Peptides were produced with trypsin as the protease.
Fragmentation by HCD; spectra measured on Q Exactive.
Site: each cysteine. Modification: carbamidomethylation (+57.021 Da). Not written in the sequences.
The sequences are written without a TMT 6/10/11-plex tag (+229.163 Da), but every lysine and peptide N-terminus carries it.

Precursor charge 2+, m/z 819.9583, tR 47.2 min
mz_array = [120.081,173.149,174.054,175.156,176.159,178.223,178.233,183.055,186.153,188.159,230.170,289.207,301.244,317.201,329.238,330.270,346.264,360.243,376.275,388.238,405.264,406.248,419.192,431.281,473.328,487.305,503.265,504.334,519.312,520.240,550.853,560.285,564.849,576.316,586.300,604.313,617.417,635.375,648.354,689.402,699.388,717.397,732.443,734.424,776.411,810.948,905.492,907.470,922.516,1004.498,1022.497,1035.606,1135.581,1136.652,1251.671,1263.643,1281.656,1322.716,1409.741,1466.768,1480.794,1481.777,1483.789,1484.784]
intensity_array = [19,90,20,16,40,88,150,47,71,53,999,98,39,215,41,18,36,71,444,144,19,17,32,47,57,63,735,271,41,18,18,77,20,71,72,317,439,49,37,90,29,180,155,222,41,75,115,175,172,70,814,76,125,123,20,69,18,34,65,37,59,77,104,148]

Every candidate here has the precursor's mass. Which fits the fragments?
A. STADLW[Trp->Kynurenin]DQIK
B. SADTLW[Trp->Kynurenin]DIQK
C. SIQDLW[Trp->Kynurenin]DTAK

SADTLW[Trp->Kynurenin]DIQK, candidate B. Matched b and y ions: 12 for A, 18 for B and 4 for C.

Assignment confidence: very likely
Ions assigned: 230.170 cleaved tag, 1022.497 b7, 503.265 b3, 376.275 y1, 617.417 y3, 604.313 b4, 504.334 y2, 317.201 b1, 717.397 b5, 907.470 b6, 922.516 y5, 732.443 y4, 388.238 b2, 1135.581 b8, 1136.652 y7, 905.492 y5-NH3, 289.207 a1, 689.402 a5, 1035.606 y6, 810.948 p-H2O^2, 586.300 b4-H2O, 360.243 a2, 576.316 a4, 1263.643 b9, 487.305 y2-NH3, 1322.716 y9, 419.192 internal-LW[Trp->Kynurenin]D, 699.388 b5-H2O, 1251.671 y8, 520.240 internal-DTLW[Trp->Kynurenin]